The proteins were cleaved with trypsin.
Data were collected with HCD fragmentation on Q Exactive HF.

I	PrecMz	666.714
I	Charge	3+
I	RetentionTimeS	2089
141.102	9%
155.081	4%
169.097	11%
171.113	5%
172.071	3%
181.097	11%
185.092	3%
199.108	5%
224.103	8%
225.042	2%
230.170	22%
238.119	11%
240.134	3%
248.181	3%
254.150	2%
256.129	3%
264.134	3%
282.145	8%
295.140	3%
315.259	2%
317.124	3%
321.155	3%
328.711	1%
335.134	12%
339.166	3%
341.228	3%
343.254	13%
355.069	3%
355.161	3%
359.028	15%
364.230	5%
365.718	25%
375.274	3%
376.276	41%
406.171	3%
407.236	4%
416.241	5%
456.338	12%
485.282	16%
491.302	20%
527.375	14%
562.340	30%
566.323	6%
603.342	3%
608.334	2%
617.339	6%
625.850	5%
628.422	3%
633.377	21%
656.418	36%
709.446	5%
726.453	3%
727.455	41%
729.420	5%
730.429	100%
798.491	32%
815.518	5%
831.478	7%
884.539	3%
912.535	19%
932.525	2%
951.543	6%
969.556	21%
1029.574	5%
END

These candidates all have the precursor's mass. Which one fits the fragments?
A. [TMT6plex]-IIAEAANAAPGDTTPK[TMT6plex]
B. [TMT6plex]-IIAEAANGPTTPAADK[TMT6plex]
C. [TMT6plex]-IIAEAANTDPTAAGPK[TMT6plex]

Candidate B.

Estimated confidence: 99%
Peak labels: 376.276 = y1 | 491.302 = y2 | 562.340 = y3 | 633.377 = y4 | 730.429 = y5 | 365.718 = y5^2 | 831.478 = y6 | 416.241 = y6^2 | 932.525 = y7 | 1029.574 = y8 | 343.254 = b1 | 456.338 = b2 | 527.375 = b3 | 656.418 = b4 | 727.455 = b5 | 798.491 = b6 | 912.535 = b7 | 969.556 = b8 | 407.236 = y6-H2O^2 | 709.446 = b5-H2O | 951.543 = b8-H2O | 315.259 = a1 | 628.422 = a4 | 884.539 = a7 | 141.102 = internal-PA-CO | 155.081 = internal-GP | 169.097 = internal-PA | 171.113 = internal-PT-CO | 172.071 = internal-NG | 181.097 = internal-PT-H2O | 199.108 = internal-PT | 238.119 = internal-GPT-H2O | 240.134 = internal-PAA | 256.129 = internal-GPT | 355.161 = internal-PAAD | 230.170 = cleaved tag